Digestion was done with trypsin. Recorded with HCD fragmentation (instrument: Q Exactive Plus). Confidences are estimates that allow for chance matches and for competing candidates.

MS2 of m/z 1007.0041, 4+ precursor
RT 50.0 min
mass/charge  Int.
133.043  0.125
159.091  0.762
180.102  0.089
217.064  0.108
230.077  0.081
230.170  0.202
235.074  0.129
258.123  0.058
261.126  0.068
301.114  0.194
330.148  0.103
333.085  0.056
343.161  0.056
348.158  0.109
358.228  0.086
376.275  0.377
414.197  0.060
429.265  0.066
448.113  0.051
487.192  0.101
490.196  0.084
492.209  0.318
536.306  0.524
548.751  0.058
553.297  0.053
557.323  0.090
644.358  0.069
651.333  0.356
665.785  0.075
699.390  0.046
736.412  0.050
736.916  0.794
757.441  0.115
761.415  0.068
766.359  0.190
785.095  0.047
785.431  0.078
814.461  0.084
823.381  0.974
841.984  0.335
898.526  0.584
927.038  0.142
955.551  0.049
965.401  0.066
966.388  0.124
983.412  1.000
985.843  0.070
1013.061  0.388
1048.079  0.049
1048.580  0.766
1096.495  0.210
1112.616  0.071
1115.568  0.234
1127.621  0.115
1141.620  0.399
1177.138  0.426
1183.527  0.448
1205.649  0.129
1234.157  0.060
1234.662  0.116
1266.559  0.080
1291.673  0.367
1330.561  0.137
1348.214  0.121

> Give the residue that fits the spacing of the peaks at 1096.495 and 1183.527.
With a residue mass of 87.032, serine (S) matches the gap of 87.032.

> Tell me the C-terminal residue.
Lysine, symbol K.

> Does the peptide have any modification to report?
Yes. Reportable: a TMT 6/10/11-plex tag on the N-terminus, a TMT 6/10/11-plex tag on K9, oxidation on M23, carbamidomethylation on C26, carbamidomethylation on C30 and a TMT 6/10/11-plex tag on K31.

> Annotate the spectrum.
376.275 y1 +K(+229.16)
536.306 y2 +C(+57.02)
651.333 y3 +D
766.359 y4 +D
823.381 y5 +G
983.412 y6 +C(+57.02)
492.209 y6²⁺
1096.495 y7 +L
548.751 y7²⁺
1183.527 y8 +S
1330.561 y9 +M(+15.99)
665.785 y9²⁺
358.228 b1 +(+229.16)-Q
429.265 b2 +A
557.323 b3 +Q
644.358 b4 +S
757.441 b5 +L
814.461 b6 +G
1115.568 b8 +WD
736.916 b9²⁺ +K(+229.16)
841.984 b11²⁺ +PI
898.526 b12²⁺ +I
927.038 b13²⁺ +G
955.551 b14²⁺ +G
1013.061 b15²⁺ +D
1048.580 b16²⁺ +A
1141.620 b17²⁺ +W
1177.138 b18²⁺ +A
1205.649 b19²⁺ +G
1234.157 b20²⁺ +G
1291.673 b21²⁺ +D
1348.214 b22²⁺ +L
965.401 y6-H2O
966.388 y6-NH3
1266.559 y9-CH4SO
217.064 internal M(+15.99)S-H2O
230.077 internal GGD
235.074 internal M(+15.99)S
258.123 internal AW
261.126 internal LM(+15.99)
301.114 internal GGDA
330.148 internal LM(+15.99)S-H2O
333.085 internal C(+57.02)GD
343.161 internal IGGD
348.158 internal LM(+15.99)S
448.113 internal C(+57.02)GDD
553.297 internal PIIGGD
133.043 C(cam) immonium
159.091 W immonium
230.170 tag ion
1234.662 b20²⁺ 13C

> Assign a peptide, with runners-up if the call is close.
1. (+229.16)-QAQSLGWDK(+229.16)PIIGGDAWAGGDLM(+15.99)SLC(+57.02)GDDC(+57.02)K(+229.16): 99%

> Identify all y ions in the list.
y1, y2, y3, y4, y5, y6, y7, y8 and y9.

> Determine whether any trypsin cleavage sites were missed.
None.